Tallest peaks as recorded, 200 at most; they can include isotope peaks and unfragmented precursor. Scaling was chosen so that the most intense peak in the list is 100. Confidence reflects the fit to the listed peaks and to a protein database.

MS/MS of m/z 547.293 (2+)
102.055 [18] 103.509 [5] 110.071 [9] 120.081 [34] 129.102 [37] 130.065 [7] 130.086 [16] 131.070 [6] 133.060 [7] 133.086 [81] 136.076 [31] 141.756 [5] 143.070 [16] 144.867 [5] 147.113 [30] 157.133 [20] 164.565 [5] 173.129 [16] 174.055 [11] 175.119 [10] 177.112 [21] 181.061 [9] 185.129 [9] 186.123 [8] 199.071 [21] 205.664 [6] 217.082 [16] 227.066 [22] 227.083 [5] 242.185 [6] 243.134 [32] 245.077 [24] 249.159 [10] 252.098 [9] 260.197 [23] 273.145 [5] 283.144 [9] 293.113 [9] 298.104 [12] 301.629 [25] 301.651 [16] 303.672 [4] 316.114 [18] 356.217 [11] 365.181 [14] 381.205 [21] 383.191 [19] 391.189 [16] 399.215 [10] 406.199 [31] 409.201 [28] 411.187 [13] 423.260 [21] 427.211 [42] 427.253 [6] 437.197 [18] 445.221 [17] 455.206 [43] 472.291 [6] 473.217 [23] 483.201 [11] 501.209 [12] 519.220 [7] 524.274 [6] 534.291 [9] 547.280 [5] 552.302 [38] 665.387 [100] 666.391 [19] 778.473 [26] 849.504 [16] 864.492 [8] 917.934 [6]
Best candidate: EDAILEYLK, probability 0.99
Modifications: none
Molecular formula: C50H80N10O17
Calculated mass: 1092.5703 Da
Explained intensity: 43%
Precursor neutral mass: 1092.571 Da
Order not fixed by the main ion series: E1-D2
Fragment annotation:
147.113  y(1)
260.197  y(2)
423.260  y(3)
552.302  y(4)
665.387  y(5)
778.473  y(6)
849.504  y(7)
245.077  b(2)
316.114  b(3)
129.102  y(1)-18
130.086  y(1)-17
242.185  y(2)-18
534.291  y(4)-18
227.066  b(2)-18
298.104  b(3)-18
411.187  b(4)-18
524.274  b(5)-18
102.055  a(1)
217.082  a(2)
356.217  int ILE
406.199  int LEY
427.253  int AILE
136.076  immonium Y
666.391  y(5) 13C

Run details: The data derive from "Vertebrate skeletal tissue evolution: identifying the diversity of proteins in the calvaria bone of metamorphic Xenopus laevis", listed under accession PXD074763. In terms of species, the sample is from Xenopus laevis. Experimental condition: material: calvaria bone (frontoparietal); time: stage NF60 (metamorphic tadpole). Proteolysis was carried out with trypsin. Spectra from Q Exactive HF-X, fragmentation method HCD.